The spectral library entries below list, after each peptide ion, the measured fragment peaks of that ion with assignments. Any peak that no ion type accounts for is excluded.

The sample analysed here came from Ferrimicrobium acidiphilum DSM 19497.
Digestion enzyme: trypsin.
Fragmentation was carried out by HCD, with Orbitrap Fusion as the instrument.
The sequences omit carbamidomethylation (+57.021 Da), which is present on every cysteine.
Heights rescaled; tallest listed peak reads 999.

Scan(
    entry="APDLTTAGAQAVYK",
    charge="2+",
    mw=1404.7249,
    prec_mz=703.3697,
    ms2=[
    (141.102,115,"a2"),
    (169.097,113,"b2"),
    (213.087,219,"PD internal"),
    (284.125,566,"b3"),
    (310.178,326,"y2"),
    (326.173,258,"PDL internal"),
    (369.212,196,"a4"),
    (397.210,150,"b4"),
    (498.255,148,"b5"),
    (667.850,316,"y13^2+"),
    (736.402,632,"y7"),
    (807.439,546,"y8"),
    (908.485,965,"y9"),
    (1009.534,999,"y10"),
    (1122.622,235,"y11"),
    (1237.648,439,"y12")
]
)
Estimated confidence: near certain, 99%

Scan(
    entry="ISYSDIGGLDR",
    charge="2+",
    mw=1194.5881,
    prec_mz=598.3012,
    ms2=[
    (136.075,384,"Y immonium"),
    (173.128,284,"a2"),
    (175.119,447,"y1"),
    (201.124,294,"b2"),
    (517.272,620,"y5"),
    (630.364,454,"y6"),
    (832.424,582,"y8"),
    (995.479,999,"y9"),
    (1082.525,771,"y10")
]
)
Estimated confidence: near certain, 99%